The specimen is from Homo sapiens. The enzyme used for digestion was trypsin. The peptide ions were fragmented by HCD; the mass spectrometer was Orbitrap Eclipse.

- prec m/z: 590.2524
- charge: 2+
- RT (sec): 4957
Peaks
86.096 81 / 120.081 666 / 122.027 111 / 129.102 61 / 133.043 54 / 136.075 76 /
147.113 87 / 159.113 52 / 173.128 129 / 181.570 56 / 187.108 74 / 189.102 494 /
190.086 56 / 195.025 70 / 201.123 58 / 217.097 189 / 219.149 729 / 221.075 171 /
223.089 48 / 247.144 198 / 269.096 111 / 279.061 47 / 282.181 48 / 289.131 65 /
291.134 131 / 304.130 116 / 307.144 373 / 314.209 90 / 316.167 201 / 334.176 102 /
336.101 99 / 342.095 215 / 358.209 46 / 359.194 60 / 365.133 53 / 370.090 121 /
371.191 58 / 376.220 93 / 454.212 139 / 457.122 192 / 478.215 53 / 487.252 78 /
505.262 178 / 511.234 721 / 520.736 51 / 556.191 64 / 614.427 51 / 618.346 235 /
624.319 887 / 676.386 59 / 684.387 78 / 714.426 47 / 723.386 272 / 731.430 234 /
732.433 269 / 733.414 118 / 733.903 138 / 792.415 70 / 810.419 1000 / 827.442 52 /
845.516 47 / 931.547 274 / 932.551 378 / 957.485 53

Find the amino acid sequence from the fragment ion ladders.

Precursor (2+) at m/z 590.2524: neutral mass 1178.490 Da.

The y ions, taken from the C-terminus, build up from water plus a proton (19.018):
y1 147.113: +128.095 = K
y2 307.144: +160.031 = C(+57.02)
y3 454.212: +147.068 = F
y4 511.234: +57.022 = G
y5 624.319: +113.085 = L/I
y6 723.386: +99.067 = V
y7 810.419: +87.033 = S
y8 957.485: +147.066 = F
From the last y ion to the intact peptide (MH+): 222.01 = C(+119.00)

b series, N-terminal residue first, counted from a proton (1.007):
b 370.090: +369.083 = residues not identified by this step
b 457.122: +87.032 = S
b 556.191: +99.069 = V

C[Cysteinyl]FSVLGFC[Carbamidomethyl]K is the matched peptide, and its calculated mass is 1178.492 Da. These steps cannot tell L from I.

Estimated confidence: 90%
Interpreted peaks: 86.096 immonium L/I; 120.081 immonium F; 129.102 y1-H2O+; 133.043 immonium C(cam); 147.113 y1+; 159.113 internal SV-CO; 187.108 internal SV; 195.025 a1+; 289.131 y2-H2O+; 307.144 y2+; 316.167 internal FSV-H2O; 334.176 internal FSV; 342.095 a2+; 370.090 b2+; 454.212 y3+; 457.122 b3+; 478.215 internal LGFC[Carbamidomethyl]; 511.234 y4+; 556.191 b4+; 624.319 y5+; 723.386 y6+; 792.415 y7-H2O+; 810.419 y7+; 957.485 y8+